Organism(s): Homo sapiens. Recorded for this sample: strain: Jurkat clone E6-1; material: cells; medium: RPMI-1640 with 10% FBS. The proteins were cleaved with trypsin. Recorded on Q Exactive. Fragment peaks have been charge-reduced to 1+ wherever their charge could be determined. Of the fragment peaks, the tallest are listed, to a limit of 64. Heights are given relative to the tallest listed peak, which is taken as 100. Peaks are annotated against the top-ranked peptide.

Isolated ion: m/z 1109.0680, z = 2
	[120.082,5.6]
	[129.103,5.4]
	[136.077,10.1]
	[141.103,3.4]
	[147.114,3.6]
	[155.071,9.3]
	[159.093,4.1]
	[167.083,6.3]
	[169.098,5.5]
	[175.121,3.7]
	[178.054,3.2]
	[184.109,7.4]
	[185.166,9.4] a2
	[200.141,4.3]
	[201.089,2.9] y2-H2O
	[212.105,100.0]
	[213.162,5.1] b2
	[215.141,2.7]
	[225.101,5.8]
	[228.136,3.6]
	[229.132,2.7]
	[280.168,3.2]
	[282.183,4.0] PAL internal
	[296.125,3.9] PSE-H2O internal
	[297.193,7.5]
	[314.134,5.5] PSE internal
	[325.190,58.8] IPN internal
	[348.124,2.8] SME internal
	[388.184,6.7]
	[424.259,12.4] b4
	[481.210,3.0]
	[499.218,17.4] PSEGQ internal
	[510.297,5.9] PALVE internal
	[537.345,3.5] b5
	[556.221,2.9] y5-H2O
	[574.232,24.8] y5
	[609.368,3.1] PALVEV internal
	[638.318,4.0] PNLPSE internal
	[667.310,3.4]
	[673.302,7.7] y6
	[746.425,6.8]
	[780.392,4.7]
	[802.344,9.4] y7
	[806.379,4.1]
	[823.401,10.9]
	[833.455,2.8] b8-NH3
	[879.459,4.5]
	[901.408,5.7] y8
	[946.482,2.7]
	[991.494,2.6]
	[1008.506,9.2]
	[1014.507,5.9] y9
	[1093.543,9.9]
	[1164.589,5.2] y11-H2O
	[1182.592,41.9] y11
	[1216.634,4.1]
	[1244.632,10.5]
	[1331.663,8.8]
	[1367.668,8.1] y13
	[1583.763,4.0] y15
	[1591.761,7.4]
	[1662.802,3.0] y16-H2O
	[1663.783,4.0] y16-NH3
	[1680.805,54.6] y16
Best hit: VIPNLPSEGQPALVEVHSMEA
Est. probability: 0.99
Modified residues: none
Chemical formula: C97H157N25O32S
Precursor error: +3.0 ppm
From protein: Protein transport protein Sec16A (SEC16A, O15027)
Protein positions: 1463-1483
Neutral mass: 2216.121 Da
Specificity: one end was not made by the enzyme